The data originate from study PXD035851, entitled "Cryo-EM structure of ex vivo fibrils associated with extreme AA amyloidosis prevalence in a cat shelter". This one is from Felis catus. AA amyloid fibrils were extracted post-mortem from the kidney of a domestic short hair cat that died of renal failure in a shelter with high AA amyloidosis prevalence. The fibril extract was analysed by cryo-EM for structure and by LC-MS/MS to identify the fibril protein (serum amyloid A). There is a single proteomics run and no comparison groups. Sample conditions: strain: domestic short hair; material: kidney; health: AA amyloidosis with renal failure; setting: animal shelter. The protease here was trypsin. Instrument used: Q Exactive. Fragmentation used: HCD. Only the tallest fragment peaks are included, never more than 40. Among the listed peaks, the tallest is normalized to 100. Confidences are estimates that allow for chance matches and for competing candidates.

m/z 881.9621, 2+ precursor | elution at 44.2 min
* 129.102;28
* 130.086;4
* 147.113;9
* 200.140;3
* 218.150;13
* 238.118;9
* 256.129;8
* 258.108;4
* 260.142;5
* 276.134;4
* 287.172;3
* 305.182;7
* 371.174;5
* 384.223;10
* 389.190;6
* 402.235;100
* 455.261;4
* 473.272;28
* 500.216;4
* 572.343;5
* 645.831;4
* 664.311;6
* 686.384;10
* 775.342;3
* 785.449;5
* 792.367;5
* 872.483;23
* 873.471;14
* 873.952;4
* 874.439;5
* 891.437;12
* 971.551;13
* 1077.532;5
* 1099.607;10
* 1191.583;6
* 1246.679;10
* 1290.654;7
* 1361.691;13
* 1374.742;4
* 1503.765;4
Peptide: KMEQFQVSVNVAPSAK
ID confidence: 99%
Chemical formula: C77H127N21O24S; Monoisotopic mass: 1761.9084 Da; Precursor error: +0.7 ppm; Matched intensity: 95%; Cleavages seen: 14 of 15; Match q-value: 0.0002; Protein match: Inter-alpha-trypsin inhibitor heavy chain 4 (ITIH4, A0ABI7XZM6); Location: 179-194; Organism: Felis catus; Measured neutral mass: 1761.910 Da
Peak assignments: 402.235 [y4] | 129.102 [y1-H2O] | 473.272 [y5] | 872.483 [y9] | 1361.691 [b12] | 971.551 [y10] | 218.150 [y2] | 891.437 [b7] | 1246.679 [y12] | 686.384 [y7] | 384.223 [y4-H2O] | 1099.607 [y11] | 238.118 [internal-APS-H2O] | 147.113 [y1] | 256.129 [internal-APS] | 305.182 [y3] | 1290.654 [b11] | 664.311 [b5] | 389.190 [b3] | 1191.583 [b10] | 260.142 [b2] | 371.174 [b3-H2O] | 1077.532 [b9] | 785.449 [y8] | 792.367 [b6] | 572.343 [y6] | 500.216 [b4-NH3] | 276.134 [internal-QF] | 1503.765 [y14] | 455.261 [y5-H2O] | 1374.742 [y13] | 130.086 [y1-NH3] | 258.108 [internal-EQ] | 645.831 [b11^2] | 200.140 [y2-H2O] | 775.342 [b6-NH3] | 287.172 [y3-H2O]